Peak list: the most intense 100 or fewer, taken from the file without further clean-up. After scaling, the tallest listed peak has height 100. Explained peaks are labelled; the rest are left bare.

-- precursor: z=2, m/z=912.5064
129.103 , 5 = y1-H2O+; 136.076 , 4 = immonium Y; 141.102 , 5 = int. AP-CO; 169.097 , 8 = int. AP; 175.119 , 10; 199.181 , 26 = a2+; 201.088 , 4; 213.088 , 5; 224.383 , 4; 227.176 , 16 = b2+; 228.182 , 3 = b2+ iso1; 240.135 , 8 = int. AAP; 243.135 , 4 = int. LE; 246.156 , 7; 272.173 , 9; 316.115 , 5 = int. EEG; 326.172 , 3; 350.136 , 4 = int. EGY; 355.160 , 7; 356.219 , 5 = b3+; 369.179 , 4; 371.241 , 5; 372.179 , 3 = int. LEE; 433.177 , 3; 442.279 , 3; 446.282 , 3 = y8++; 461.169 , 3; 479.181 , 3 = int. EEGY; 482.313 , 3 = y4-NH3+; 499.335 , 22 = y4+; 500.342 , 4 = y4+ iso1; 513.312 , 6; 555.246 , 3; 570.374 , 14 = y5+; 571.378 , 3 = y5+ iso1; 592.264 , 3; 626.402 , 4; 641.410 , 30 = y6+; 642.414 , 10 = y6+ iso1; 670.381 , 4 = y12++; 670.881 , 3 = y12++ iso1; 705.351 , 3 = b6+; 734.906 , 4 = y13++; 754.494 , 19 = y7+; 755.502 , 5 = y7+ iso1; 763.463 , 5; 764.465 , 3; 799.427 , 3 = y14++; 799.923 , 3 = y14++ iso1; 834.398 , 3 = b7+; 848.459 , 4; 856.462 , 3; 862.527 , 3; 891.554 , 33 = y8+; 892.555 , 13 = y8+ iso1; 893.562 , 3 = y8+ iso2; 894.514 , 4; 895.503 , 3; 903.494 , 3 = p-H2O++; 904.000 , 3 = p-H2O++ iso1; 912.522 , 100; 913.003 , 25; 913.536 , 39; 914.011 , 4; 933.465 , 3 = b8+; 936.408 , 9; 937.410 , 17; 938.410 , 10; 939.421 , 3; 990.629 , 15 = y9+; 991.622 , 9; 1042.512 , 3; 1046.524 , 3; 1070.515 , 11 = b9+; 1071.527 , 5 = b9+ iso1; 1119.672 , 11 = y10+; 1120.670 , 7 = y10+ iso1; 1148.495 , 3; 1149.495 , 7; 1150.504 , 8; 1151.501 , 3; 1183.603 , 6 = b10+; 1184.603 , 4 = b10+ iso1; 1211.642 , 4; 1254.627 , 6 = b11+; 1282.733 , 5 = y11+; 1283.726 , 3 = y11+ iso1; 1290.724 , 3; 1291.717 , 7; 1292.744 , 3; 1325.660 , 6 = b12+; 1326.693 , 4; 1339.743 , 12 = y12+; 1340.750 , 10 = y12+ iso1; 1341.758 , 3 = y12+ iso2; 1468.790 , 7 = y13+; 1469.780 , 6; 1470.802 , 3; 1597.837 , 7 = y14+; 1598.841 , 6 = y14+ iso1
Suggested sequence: LLEEGYEVHIAAPVRK (0.99)
Modified residues: none
Calculated mass: 1822.9941 Da
Precursor error: +2.3 ppm
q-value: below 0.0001
Neutral mass: 1822.998 Da
Stretches of unproven order: P13-K16

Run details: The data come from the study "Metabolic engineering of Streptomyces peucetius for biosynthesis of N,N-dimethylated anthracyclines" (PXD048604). The biological material was derived from Streptomyces peucetius subsp. caesius. The protein sample was treated with trypsin for digestion. Which instrument and fragmentation? Q Exactive HF and HCD.